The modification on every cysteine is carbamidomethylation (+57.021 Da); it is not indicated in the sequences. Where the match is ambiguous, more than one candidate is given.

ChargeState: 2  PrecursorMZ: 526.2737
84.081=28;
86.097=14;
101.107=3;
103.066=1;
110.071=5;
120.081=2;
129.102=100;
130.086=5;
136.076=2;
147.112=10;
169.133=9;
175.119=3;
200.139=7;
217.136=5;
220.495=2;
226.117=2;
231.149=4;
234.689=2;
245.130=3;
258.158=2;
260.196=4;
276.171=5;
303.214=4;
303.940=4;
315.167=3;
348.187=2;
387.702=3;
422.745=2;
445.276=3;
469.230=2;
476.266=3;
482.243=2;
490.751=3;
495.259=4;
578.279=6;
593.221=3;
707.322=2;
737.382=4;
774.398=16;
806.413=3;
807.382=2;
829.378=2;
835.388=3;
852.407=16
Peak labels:
ion	m/z
y1 +K	147.112
y2 +I	260.196
y4 +NA	445.276
y6 +YE	737.382
y7 +D	852.407
y8 2+ +K	490.751
b2 +AK	200.139
b3 +D	315.167
y1-H2O	129.102
y1-NH3	130.086
y7-NH3	835.388
y8-NH3 2+	482.243
imm. K-NH3	84.081
imm. L/I	86.097
imm. K	101.107
imm. Y	136.076
ID: AKDYENAIK [0.99]
Modifications: none
Elemental formula: C46H74N12O16
Share of listed intensity explained: 67%
Backbone bonds with an ion: 6 of 8
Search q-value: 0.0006
From protein: Serine/threonine-protein phosphatase 5 (Ppp5c, Q60676)
Location: 41-49
Neutral mass: 1050.533 Da
Order taken from the database: Y4-E5, N6-A7

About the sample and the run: Sample from Mus musculus. Tissue proteins run briefly into an SDS-PAGE gel, single band excised, trypsin digested; label-free shotgun LC-MS/MS on a Q Exactive HF; Mascot search against mouse SwissProt. Peptides were generated by digestion with trypsin. Data were collected with HCD fragmentation on Q Exactive HF.